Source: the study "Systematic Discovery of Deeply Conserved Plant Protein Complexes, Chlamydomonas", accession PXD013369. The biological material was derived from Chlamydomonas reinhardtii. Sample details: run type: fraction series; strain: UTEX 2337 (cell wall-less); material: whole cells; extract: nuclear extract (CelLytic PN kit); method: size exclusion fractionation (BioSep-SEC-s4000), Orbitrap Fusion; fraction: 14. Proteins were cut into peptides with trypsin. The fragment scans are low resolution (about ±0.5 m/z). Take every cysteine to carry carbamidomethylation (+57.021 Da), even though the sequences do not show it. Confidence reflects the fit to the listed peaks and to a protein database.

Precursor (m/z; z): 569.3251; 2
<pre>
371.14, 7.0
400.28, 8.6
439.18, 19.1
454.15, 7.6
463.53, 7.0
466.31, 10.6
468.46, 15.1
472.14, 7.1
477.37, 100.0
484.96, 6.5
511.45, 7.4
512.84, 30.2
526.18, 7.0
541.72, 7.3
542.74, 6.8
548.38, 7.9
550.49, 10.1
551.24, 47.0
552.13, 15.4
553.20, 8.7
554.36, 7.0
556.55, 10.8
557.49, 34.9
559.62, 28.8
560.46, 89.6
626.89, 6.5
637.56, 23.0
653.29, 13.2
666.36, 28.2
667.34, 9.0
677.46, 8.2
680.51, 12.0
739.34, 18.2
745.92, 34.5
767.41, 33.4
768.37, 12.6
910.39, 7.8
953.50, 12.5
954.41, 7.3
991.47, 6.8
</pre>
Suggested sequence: LAWTVTYRK
Assignment confidence: confident
Theoretical neutral mass: 1136.6342 Da
Share of listed intensity explained: 51%
Bonds covered: 6 of 8
Protein: Large ribosomal subunit protein eL24-related N-terminal domain-containing protein (CHLRE_09g391097v5, A0A2K3DE61)
Neutral mass: 1136.636 Da
Marked peaks:
- y7(2+), 477.37
- parent-H2O(2+), 560.46
- y6, 767.41
- y8(2+), 512.84
- y5, 666.36
- y7-H2O(2+), 468.46
- y6 M+1, 768.37
- y7, 953.50
- y3, 466.31
- y5 M+1, 667.34
- b4-H2O, 454.15
- y7 M+1, 954.41
- b4, 472.14
- b3, 371.14
- b8, 991.47